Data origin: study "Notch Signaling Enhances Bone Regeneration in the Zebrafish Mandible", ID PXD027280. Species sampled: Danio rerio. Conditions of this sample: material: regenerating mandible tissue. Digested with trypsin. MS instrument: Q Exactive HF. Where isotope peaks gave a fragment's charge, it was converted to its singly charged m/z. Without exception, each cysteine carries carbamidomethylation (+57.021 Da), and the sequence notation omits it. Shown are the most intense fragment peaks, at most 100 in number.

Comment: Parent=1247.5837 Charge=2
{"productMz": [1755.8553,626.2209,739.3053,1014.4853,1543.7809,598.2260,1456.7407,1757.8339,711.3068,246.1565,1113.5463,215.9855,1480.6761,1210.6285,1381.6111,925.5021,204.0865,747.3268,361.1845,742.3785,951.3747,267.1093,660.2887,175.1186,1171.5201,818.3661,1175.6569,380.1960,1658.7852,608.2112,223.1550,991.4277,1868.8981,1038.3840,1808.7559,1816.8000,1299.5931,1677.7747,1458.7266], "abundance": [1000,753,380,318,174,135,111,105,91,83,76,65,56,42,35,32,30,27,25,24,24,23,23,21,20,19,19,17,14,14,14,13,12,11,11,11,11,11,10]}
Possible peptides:
1) FN[Ammonia-loss]DEHIPDSPFVVPVASPSDDAR - 0.70
Neutral mass: 2493.153 Da
Interpreted peaks:
1755.8553 y17+
626.2209 b5+
739.3053 b6+
1014.4853 y10+
1543.7809 y15+
598.2260 a5+
1456.7407 y14+
711.3068 a6+
246.1565 y2+
1113.5463 y11+
1480.6761 b13+
1381.6111 b12+
747.3268 y7+
361.1845 y3+
951.3747 b8+
267.1093 internal EH
660.2887 y6+
175.1186 y1+
818.3661 y8+
380.1960 internal EHI
1658.7852 y16+
608.2112 b5-H2O+